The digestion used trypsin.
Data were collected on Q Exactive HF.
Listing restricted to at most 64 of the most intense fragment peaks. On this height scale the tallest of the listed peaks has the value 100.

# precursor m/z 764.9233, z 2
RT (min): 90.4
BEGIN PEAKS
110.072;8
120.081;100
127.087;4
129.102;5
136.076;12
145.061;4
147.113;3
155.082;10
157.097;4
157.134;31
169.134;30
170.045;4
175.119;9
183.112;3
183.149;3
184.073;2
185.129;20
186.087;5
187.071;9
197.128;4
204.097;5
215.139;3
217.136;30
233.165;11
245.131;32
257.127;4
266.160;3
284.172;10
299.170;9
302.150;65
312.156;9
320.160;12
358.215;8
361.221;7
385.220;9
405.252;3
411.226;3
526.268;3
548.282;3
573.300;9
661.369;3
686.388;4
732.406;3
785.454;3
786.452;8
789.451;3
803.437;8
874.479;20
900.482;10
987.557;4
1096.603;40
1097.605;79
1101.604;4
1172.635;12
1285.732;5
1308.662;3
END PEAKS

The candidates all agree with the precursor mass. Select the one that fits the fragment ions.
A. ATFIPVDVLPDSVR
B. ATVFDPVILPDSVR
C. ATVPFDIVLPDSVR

Best fit: A

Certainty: near certain, 99%
Peak assignments:
ion	m/z
imm F	120.081
b2-H2O	155.082
y1	175.119
b3-H2O	302.150
int PVD	312.156
b3	320.160
y3	361.221
int PVDV	411.226
y5	573.300
y6	686.388
y7	785.454
y8	900.482
y10	1096.603
Likely also present: LMLANLAAALYTHK, charge 2, m/z 765.43; its peaks: y1 147.113, b2 245.131, y2 284.172, b3 358.215, y3 385.220, y4 548.282, y5 661.369, y6 732.406, y8 874.479, y10 1101.604, y12 1285.732